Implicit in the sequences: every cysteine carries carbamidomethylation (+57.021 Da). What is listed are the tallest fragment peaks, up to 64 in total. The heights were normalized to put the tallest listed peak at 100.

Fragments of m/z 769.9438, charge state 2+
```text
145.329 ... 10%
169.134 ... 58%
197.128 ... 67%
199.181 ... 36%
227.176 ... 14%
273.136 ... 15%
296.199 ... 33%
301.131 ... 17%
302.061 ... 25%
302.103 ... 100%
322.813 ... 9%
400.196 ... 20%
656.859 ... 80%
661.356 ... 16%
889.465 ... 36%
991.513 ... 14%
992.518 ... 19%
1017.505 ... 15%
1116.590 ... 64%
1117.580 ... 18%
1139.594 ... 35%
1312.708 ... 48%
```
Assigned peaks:
y6+ 661.356
y8+ +DI 889.465
y9+ +Q 1017.505
y10+ +V 1116.590
y12+ +PV 1312.708
y12++ 656.859
b2+ +IL 227.176
a2+ 199.181
internal-PV-CO 169.134
internal-PV 197.128
internal-PVV 296.199
Top hit: ILPVVQDILNSEAK, probability 90%
Calculated monoisotopic mass: 1537.8716 Da; Backbone bonds with an ion: 5 of 13; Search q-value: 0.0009; Source protein: LysR family transcriptional regulator (BSQ49_03515, A0A3Q8CLJ3); Location: 64-77; Taxon: Liquorilactobacillus hordei; Neutral mass: 1537.873 Da; Residues whose order the peaks leave open: P3-V4, D7-I8, L9-K14

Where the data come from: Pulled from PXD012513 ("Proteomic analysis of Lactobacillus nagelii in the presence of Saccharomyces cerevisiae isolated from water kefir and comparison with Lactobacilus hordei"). Sample conditions: organism: Liquorilactobacillus hordei; strain: TMW 1.1822; material: whole culture cells; treatment: none (single culture); time: 10 hour; medium: water kefir medium. Digestion was done with trypsin. The peptide ions were fragmented by HCD; the mass spectrometer was Q Exactive HF.